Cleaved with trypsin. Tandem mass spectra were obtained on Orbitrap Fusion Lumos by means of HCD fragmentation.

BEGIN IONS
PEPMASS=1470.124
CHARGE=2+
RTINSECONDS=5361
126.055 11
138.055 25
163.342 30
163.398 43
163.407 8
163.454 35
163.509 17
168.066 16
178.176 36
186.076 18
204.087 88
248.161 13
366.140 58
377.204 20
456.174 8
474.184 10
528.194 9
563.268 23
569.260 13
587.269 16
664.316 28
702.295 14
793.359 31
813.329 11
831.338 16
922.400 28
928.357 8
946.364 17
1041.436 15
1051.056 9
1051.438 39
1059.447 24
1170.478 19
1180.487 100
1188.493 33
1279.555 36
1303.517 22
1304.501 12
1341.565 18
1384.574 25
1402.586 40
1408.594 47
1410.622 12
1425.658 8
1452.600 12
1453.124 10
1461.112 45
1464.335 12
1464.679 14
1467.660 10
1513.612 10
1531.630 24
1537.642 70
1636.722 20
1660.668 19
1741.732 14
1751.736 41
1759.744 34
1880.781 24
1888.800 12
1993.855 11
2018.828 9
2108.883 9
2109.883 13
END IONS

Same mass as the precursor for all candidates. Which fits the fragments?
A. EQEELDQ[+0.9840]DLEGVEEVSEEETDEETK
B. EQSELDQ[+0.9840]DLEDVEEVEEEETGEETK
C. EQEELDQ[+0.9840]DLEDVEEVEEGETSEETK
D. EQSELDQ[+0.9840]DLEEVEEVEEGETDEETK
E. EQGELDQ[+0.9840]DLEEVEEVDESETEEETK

EQSELDQ[+0.9840]DLEDVEEVEEEETGEETK, listed as B. The b and y ion matches total 3 for A, 30 for B, 3 for C, 14 for D and 3 for E.

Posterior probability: 0.99
What each peak is: 248.161 is y(2) | 377.204 is y(3) | 456.174 is b(4)-H2O | 474.184 is b(4) | 563.268 is y(5) | 569.260 is b(5)-H2O | 587.269 is b(5) | 664.316 is y(6) | 702.295 is b(6) | 793.359 is y(7) | 813.329 is b(7)-H2O | 831.338 is b(7) | 922.400 is y(8) | 928.357 is b(8)-H2O | 946.364 is b(8) | 1041.436 is b(9)-H2O | 1051.438 is y(9) | 1059.447 is b(9) | 1170.478 is b(10)-H2O | 1180.487 is y(10) | 1188.493 is b(10) | 1279.555 is y(11) | 1303.517 is b(11) | 1341.565 is y(23)^2 | 1384.574 is b(12)-H2O | 1402.586 is b(12) | 1408.594 is y(12) | 1461.112 is precursor-H2O^2 | 1513.612 is b(13)-H2O | 1531.630 is b(13) | 1537.642 is y(13) | 1636.722 is y(14) | 1660.668 is b(14) | 1741.732 is b(15)-H2O | 1751.736 is y(15) | 1759.744 is b(15) | 1880.781 is y(16) | 1888.800 is b(16) | 1993.855 is y(17) | 2108.883 is y(18) | 2109.883 is y(18)+i